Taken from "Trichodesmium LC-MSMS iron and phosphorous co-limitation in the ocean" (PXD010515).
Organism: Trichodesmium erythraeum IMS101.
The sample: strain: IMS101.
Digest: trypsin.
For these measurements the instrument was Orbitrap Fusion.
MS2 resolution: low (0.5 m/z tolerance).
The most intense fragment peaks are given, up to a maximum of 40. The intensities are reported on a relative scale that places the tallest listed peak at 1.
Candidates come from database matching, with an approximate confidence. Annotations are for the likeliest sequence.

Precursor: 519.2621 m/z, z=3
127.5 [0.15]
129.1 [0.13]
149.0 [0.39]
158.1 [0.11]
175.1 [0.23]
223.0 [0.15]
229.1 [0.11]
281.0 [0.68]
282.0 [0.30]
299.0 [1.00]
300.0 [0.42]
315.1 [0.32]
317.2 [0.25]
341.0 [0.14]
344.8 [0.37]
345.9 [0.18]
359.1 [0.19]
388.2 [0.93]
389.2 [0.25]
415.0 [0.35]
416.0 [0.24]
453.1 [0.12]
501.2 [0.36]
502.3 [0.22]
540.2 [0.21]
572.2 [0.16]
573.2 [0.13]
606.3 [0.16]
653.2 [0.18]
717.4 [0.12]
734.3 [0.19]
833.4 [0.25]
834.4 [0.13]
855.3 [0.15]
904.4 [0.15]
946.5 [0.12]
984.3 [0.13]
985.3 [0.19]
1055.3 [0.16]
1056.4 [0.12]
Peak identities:
m/z 175.1: y1 +R
m/z 317.2: y3 +AA
m/z 388.2: y4 +A
m/z 501.2: y5 +I
m/z 572.2: y6 +A
m/z 540.2: b5
m/z 653.2: b6 +L
m/z 855.3: b8 +SD
m/z 984.3: b9 +E
m/z 1055.3: b10 +A
m/z 158.1: y1-NH3
m/z 229.1: y2-NH3
m/z 389.2: y4 iso1
m/z 1056.4: b10 iso1
Matches:
#1 TDSVHLSDEAIAAAR (confident)
Molecular formula: C64H106N20O25
Mass error: +0.4 ppm
Bond coverage: 8 of 14
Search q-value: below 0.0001
From protein: DNA topoisomerase 1 (topA, Q11AC4)
Species: Trichodesmium erythraeum
Precursor neutral mass: 1554.764 Da
Residues the ladder does not order: T1-H5, S7-D8